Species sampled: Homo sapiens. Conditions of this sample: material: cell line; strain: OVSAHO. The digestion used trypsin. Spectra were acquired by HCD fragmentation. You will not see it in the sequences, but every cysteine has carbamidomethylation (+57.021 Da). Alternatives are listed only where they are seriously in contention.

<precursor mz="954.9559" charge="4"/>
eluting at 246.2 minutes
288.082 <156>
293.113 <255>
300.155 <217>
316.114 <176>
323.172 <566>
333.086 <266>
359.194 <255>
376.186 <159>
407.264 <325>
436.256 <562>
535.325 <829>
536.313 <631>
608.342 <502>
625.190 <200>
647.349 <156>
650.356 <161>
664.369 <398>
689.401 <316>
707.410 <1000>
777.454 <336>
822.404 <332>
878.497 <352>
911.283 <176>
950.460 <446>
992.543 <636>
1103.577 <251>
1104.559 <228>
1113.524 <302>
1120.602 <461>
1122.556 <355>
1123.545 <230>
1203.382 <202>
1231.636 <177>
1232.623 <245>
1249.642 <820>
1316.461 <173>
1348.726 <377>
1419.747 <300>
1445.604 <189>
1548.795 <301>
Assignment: ATPPQIVN[Deamidated]GDQYCGDYELFVEAVEQNTLQEFLK [75%] or ATPPQIVNGDQ[Deamidated]YCGDYELFVEAVEQNTLQEFLK [10%]
Protein match: SH3 domain-binding glutamic acid-rich-like protein 3 (SH3BGRL3, Q9H299) | Organism: Homo sapiens | Precursor neutral mass: 3815.794 Da
Labelled peaks (first sequence):
int. N[Deamidated]GD	288.082
int. YE	293.113
int. VEA	300.155
int. PPQ	323.172
int. CGD	333.086
int. FVE	376.186
y3	407.264
int. PPQI	436.256
int. PPQIV	535.325
y4	536.313
b6	608.342
y5-NH3	647.349
int. PPQIVN[Deamidated]	650.356
y5	664.369
b7-H2O	689.401
b7	707.410
y6	777.454
y7	878.497
prec-H2O⁴⁺	950.460
y8	992.543
y9-NH3	1103.577
y9	1120.602
b11	1122.556
y10-H2O	1231.636
y10-NH3	1232.623
y10	1249.642
y11	1348.726
y12	1419.747
y13	1548.795